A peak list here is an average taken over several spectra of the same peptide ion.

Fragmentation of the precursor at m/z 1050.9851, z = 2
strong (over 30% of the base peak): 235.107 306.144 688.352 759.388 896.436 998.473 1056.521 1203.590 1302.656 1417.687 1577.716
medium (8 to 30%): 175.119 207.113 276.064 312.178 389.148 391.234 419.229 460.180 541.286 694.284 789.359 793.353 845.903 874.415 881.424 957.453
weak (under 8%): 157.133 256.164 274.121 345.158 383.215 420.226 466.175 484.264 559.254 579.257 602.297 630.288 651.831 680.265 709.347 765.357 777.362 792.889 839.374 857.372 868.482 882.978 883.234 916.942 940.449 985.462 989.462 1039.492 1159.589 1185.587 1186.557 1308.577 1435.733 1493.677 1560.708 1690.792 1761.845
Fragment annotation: 306.144 (b3) | 759.388 (y7) | 235.107 (b2) | 688.352 (y6) | 175.119 (y1) | 694.284 (b6) | 389.148 (LC[+57.0215]D internal) | 391.234 (a4) | 207.113 (a2) | 541.286 (y5) | 419.229 (b4) | 460.180 (ALC[+57.0215]D internal) | 793.353 (b7) | 874.415 (y8) | 312.178 (y2) | 383.215 (y3) | 765.357 (a7) | 420.226 (b4 iso1) | 1039.492 (b9) | 345.158 (ALC[+57.0215] internal) | 579.257 (b5) | 484.264 (y4) | 256.164 (AAL internal)
Best hit: YAALC[+57.0215]DVFVM[+57.0215]DAFGTAHR (secure, 99%)
Modifications: carbamidomethylation on C5 and carbamidomethylation on M10
Calculated mass: 2099.9557 Da
Intensity explained: 41%
Organism: Escherichia coli
Stretches of unproven order: Y1-A2, F8-V9

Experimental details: Sample origin: Escherichia coli. The spectra were recorded with HCD fragmentation.